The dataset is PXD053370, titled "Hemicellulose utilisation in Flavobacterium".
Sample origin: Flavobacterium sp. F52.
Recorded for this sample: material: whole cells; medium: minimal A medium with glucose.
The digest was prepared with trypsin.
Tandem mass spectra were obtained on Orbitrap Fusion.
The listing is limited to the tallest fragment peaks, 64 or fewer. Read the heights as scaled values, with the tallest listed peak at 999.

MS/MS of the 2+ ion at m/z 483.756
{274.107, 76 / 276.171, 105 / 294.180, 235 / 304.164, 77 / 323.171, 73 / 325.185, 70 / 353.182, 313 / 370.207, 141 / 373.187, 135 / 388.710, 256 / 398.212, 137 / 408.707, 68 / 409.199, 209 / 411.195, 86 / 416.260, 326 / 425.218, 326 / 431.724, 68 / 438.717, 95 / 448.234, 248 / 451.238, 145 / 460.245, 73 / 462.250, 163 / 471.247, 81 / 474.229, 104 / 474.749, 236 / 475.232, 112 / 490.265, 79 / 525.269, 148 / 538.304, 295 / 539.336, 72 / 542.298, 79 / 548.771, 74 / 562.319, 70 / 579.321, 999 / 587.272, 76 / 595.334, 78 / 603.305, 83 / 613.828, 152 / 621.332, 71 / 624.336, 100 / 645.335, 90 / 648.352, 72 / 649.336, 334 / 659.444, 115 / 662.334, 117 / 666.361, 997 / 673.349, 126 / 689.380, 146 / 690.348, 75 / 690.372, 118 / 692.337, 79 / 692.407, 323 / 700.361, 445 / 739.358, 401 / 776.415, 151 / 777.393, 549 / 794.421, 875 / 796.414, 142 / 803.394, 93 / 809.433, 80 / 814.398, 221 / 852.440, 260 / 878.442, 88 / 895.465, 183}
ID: ATQQLMFK - 0.99
Molecular formula: C43H71N11O12S
Calculated mass: 965.5004 Da
Intensity explained: 41%
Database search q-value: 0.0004
Measured neutral mass: 965.497 Da
Residues whose order the peaks leave open: F7-K8
Fragment annotation: 276.171 y2-H2O | 294.180 y2 | 370.207 int(QQL) | 373.187 int(QLM) | 411.195 b4-H2O | 425.218 y3 | 448.234 y7++ | 474.749 p-H2O++ | 525.269 b5-NH3 | 538.304 y4 | 542.298 b5 | 649.336 y5-NH3 | 666.361 y5 | 777.393 y6-NH3 | 794.421 y6 | 878.442 y7-NH3 | 895.465 y7